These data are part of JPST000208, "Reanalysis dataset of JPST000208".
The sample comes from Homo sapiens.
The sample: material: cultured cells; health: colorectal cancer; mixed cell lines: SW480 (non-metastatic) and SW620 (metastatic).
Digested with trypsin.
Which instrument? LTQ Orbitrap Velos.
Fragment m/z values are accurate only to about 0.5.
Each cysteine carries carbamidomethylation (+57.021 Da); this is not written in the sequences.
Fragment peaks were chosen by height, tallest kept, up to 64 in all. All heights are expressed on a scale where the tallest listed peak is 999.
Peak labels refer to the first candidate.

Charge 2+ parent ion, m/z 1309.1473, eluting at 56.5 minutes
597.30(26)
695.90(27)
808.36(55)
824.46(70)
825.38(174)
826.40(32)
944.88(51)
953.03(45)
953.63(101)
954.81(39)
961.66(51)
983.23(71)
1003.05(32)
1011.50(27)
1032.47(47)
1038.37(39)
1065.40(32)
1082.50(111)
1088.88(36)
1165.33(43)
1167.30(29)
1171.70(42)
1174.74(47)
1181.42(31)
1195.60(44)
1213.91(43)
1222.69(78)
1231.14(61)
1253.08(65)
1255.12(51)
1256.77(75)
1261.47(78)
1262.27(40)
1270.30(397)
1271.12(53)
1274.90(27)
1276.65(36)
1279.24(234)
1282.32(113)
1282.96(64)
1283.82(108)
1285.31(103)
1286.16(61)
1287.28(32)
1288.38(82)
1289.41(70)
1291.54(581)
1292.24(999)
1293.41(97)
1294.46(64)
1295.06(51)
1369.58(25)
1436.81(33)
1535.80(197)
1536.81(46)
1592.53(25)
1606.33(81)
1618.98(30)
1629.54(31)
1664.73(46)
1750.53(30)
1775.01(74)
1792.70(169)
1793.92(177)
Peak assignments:
* 1535.80 = y14
* 825.38 = b8
* 1792.70 = y16
* 1082.50 = b10
* 953.63 = b9
* 1775.01 = y16-H2O
* 824.46 = y7
* 808.36 = b8-NH3
* 1032.47 = y9
* 1536.81 = y14 isotope
* 1664.73 = y15
* 954.81 = b9 isotope
* 1436.81 = y13
* 826.40 = b8 isotope
* 597.30 = y5
Putative peptide: NRPGSALEKEVESMGAHLNAYSTR
Confidence in the match: probable, 90%
Modified residues: none; Chemical formula: C109H177N35O38S; Calculated monoisotopic mass: 2616.2714 Da; Precursor error: +3.3 ppm; Matched intensity: 21%; Bonds covered: 7 of 23; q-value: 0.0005; Source protein: Cytochrome b-c1 complex subunit 1, mitochondrial (UQCRC1, P31930); Taxon: Homo sapiens; Observed mass: 2616.280 Da